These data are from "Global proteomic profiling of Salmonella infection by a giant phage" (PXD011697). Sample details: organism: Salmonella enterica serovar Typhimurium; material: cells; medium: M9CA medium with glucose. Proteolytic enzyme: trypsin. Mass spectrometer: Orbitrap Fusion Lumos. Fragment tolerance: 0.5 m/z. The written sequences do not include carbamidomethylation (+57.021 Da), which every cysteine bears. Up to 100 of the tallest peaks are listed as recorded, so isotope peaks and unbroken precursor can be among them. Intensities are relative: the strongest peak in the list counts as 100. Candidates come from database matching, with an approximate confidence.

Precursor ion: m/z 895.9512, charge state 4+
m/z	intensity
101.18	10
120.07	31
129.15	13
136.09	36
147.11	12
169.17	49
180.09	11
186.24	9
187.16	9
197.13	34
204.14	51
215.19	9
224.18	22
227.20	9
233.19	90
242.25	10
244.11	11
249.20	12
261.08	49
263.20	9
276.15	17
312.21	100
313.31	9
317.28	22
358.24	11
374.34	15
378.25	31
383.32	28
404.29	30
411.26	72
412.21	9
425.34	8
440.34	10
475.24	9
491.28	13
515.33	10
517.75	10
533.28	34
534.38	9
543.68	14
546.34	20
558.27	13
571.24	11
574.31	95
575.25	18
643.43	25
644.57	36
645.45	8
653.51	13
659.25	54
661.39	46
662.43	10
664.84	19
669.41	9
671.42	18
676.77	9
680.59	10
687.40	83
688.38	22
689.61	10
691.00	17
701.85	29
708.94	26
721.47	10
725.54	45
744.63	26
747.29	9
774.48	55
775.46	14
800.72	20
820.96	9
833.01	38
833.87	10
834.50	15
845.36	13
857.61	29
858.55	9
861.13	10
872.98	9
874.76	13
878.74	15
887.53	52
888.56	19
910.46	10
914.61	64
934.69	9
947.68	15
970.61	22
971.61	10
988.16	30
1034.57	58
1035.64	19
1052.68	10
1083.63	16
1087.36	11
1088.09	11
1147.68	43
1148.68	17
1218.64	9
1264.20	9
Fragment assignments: none
Best candidate: unassigned